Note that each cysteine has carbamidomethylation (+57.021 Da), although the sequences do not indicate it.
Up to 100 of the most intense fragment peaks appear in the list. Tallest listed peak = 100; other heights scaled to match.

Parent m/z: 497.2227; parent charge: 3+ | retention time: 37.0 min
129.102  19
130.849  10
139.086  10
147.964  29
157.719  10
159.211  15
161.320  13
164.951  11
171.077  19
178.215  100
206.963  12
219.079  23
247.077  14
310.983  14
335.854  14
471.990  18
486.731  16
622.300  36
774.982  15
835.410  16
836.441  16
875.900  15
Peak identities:
y10^2: 622.300
a2: 219.079
y7^2: 486.731
y6: 835.410
b2: 247.077
Best candidate: DMAEAHK[+114.0429]EAMSR (prob. 90%)
Mods: a diglycine remnant of ubiquitin on K7
Molecular formula: C58H96N20O22S2
Precursor mass error: +0.9 ppm
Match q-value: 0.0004
Protein: 26S proteasome non-ATPase regulatory subunit 9 (PSMD9, O00233)
Protein positions: 111-122
Species: Homo sapiens
Observed mass: 1488.646 Da
Order not shown by the fragments: D1-M2, A3-A5, K7-R12

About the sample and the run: The biological material was derived from Homo sapiens. Conditions of this sample: strain: HEK293T; material: cells; genotype: mysterin ATPase mutant (K2426A/K2775A) overexpression; extract: K-ε-GG ubiquitin remnant peptide enrichment. Proteins were subjected to digestion with trypsin. MS2 spectra: HCD, acquired on Orbitrap Fusion Lumos.